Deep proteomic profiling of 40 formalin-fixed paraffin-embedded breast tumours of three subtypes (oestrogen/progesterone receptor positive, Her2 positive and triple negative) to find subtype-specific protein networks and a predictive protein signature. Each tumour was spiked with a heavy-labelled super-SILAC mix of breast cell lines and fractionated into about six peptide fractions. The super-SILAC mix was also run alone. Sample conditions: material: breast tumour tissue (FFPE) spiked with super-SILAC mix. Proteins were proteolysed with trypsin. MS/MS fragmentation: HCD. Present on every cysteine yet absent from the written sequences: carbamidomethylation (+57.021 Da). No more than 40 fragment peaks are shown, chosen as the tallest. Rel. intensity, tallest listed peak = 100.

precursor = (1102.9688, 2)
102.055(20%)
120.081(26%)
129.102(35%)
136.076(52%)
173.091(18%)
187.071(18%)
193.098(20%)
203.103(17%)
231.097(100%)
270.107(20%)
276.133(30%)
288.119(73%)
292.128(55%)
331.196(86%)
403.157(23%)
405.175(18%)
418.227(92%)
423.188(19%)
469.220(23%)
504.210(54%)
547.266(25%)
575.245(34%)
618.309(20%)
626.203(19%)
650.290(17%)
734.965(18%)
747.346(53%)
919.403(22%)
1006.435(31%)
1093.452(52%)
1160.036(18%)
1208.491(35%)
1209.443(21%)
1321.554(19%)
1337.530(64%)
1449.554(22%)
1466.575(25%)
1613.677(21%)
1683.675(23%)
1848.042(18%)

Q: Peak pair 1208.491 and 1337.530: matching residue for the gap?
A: Spacing 129.039 -> glutamate (E), residue mass 129.043.

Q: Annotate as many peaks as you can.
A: 331.20 [y3 +PSK]; 418.23 [y4 +S]; 547.27 [y5 +E]; 618.31 [y6 +A]; 747.35 [y7 +E]; 919.40 [y9 +GD]; 1006.44 [y10 +S]; 1093.45 [y11 +S]; 1208.49 [y12 +D]; 1337.53 [y13 +E]; 1683.68 [y16 +AFQ]; 231.10 [b2 +TE]; 288.12 [b3 +G]; 129.10 [y1-H2O]; 270.11 [b3-H2O]; 504.21 [b5-H2O]; 575.25 [b6-H2O]; 203.10 [a2]; 187.07 [EG internal]; 276.13 [FQ internal]; 292.13 [GYA internal]; 405.18 [FQE internal]; 102.06 [imm(E)]; 120.08 [imm(F)]; 136.08 [imm(Y)]

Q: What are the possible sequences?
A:
1. TEGYAAFQEDSSGDEAESPSK	0.99

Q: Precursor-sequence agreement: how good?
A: Calculated m/z 1102.9587 implies an error of +9.1 ppm.